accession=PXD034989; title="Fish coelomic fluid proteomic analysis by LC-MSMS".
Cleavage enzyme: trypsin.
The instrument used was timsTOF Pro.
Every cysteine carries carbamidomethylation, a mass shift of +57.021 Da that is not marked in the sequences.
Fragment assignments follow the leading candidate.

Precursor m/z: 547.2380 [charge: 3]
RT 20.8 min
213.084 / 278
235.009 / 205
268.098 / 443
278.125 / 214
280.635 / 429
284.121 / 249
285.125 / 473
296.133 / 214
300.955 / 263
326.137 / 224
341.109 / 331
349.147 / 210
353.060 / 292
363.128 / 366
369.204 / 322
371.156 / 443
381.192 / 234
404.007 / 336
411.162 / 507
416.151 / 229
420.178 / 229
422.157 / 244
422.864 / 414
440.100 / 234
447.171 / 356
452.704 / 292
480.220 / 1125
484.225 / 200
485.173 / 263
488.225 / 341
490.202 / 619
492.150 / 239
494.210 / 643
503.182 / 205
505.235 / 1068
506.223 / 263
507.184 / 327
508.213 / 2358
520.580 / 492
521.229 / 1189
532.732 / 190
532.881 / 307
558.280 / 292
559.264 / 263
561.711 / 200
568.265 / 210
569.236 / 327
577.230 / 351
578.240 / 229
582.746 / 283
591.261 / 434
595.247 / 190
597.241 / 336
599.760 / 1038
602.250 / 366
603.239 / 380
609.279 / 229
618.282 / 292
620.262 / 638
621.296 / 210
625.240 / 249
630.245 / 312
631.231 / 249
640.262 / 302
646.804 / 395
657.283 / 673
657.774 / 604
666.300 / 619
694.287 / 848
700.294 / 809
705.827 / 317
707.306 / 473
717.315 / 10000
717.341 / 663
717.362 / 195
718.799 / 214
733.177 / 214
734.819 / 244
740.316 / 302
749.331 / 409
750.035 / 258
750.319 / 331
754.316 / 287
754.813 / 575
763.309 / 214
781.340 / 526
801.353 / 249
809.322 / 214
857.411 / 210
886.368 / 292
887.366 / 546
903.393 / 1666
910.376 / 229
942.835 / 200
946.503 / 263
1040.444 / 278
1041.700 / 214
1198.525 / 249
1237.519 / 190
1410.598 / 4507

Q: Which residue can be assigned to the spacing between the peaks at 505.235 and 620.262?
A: Difference 115.027, in line with aspartate (D) (residue mass 115.027).

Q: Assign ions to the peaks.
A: {"y4": 505.235, "y5 +D": 620.262, "y6 +P": 717.315, "y7 +W": 903.393, "y8 +H": 1040.444, "y10 +GT": 1198.525, "y10^2": 599.760, "y11^2 +D": 657.283, "y12 +P": 1410.598, "y13^2 +S": 749.331, "y5-H2O": 602.250, "y5-NH3": 603.239, "y6-NH3": 700.294, "y7-NH3": 886.368, "y10-NH3^2": 591.261, "y13-H2O^2": 740.316, "int(GTH-H2O)": 278.125, "int(GTH)": 296.133, "int(ASPD)": 371.156, "int(DGTH)": 411.162, "int(PDGTH)": 508.213}

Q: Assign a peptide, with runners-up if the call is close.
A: AASPDGTHWPDSENR, probability 0.99

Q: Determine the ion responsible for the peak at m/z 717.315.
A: What appears at m/z 717.315 is y6, namely the last 6 residues (PDSENR), charge 1+.

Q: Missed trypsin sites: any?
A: None present.